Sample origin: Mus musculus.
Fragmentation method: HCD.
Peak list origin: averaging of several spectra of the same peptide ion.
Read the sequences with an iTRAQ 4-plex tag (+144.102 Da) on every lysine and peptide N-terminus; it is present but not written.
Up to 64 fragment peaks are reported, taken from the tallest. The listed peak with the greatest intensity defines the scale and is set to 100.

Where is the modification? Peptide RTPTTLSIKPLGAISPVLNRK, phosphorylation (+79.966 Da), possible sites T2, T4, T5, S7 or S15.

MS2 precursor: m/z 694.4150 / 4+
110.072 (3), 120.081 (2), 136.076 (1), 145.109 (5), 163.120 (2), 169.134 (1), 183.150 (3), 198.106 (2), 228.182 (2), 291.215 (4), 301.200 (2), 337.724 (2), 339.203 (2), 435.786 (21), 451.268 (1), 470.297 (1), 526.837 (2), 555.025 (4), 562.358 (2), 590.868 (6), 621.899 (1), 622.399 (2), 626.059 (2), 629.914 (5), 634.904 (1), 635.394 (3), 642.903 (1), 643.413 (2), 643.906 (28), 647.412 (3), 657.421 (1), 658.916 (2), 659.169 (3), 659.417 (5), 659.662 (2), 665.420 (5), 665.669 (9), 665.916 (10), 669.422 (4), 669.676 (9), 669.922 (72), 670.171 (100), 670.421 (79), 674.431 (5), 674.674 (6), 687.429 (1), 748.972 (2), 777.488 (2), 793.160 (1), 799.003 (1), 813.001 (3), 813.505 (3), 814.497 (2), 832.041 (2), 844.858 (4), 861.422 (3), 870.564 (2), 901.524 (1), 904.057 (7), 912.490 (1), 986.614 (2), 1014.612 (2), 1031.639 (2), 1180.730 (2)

Placement on S15 fits b9++ at 643.906, b13++ at 813.001 and b8 at 1014.612; placement on S7 does not. It is S15, and not T5, that fits b9++ at 643.906, b13++ at 813.001 and b8 at 1014.612. The signal assigned to b9++ at 643.906, b13++ at 813.001 and b8 at 1014.612 is compatible with S15 and not with T4. The site is S15: RTPTTLSIKPLGAIS[Phospho]PVLNRK.

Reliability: secure, 99%
Peak identities:
y1 +K	291.215
y4 +LNR	674.431
y4++	337.724
y6 +PV	870.564
y6++	435.786
b6	814.497
b7 +S	901.524
b7++	451.268
b8 +I	1014.612
b9++ +K	643.906
b11++ +PL	748.972
b12++ +G	777.488
b13++ +A	813.001
y4-NH3	657.421
y7-H3PO4++	470.297
y8-H3PO4++	526.837
y9-H3PO4++	562.358
y10-H3PO4	1180.730
y10-H3PO4++	590.868
y11-H3PO4++	647.412
y13-H3PO4++	832.041
b9-H2O++	634.904
b9-NH3++	635.394
b15-H3PO4++	904.057
a8	986.614
precursor-H3PO4++++	669.922
int(PLGA)	339.203
cleaved tag	145.109
precursor-H3PO4++++ M+1	670.171
precursor-H3PO4++++ M+2	670.421
b13++ M+1	813.505